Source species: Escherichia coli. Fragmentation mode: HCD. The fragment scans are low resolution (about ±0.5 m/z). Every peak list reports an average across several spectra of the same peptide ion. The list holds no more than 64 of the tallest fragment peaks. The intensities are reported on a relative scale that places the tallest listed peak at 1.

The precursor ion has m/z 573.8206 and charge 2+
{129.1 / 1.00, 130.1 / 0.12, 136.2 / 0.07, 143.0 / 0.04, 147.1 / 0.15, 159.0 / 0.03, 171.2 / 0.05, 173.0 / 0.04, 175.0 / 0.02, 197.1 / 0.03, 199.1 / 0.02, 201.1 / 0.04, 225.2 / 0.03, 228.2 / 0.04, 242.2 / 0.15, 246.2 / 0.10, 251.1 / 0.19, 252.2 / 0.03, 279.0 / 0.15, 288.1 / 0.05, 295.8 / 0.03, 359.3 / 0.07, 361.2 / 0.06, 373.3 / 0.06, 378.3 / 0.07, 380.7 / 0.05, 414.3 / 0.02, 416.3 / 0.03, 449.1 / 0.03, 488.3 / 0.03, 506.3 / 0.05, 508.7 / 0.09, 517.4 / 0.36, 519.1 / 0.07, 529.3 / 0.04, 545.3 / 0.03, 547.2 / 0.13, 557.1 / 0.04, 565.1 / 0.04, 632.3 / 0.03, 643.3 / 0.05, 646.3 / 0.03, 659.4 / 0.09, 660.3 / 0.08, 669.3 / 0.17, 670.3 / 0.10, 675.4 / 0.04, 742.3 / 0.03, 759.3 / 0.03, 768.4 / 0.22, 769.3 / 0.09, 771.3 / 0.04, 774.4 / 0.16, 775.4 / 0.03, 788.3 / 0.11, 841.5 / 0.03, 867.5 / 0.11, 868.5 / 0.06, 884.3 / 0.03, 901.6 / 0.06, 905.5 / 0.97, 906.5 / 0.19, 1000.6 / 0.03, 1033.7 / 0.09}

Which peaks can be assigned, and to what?
129.1	y1-H2O
905.5	y7
517.4	y8++
906.5	y7 isotope
774.4	y6
242.2	b2
147.1	y1
788.3	b6
246.2	y2
659.4	y5
1033.7	y8
359.3	y3
901.6	b7
373.3	b3
228.2	y2-H2O
771.3	b6-NH3
1000.6	b8
775.4	y6 isotope
488.3	b4
225.2	b2-NH3
159.0	imm(W)
545.3	y4

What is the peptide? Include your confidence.
LKMDNWIVK [very high, 99%]

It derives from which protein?
Outer-membrane lipoprotein LolB (lolB, P61320), residues 199 to 207.

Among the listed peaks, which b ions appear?
b2, b3, b4, b6, b7 and b8.